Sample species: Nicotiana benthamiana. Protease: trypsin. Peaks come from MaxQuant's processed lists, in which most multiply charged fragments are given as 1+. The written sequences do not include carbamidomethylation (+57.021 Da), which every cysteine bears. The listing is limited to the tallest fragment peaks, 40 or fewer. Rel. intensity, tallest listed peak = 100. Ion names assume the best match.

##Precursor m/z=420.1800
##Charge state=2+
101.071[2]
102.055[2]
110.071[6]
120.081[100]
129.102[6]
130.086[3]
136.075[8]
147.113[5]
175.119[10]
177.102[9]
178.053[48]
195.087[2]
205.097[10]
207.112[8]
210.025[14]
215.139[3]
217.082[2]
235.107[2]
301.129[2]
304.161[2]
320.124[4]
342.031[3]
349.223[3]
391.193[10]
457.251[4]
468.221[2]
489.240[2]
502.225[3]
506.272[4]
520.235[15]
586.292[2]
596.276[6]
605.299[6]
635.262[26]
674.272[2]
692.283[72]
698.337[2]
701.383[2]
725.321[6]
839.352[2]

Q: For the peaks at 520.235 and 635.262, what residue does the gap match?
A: The observed gap, 115.027, agrees with the residue mass of aspartate (D), 115.027.

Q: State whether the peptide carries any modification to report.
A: No, none.

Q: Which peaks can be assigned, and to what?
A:
- 120.081: immonium F
- 692.283: y6
- 635.262: y5
- 520.235: y4
- 175.119: y1
- 391.193: y3
- 205.097: b2
- 177.102: a2
- 320.124: b3
- 502.225: y4-H2O
- 304.161: y2
- 674.272: y6-H2O
- 839.352: p
- 102.055: immonium E
- 217.082: internal ES

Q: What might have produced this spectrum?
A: {"FGDESER": "99%"}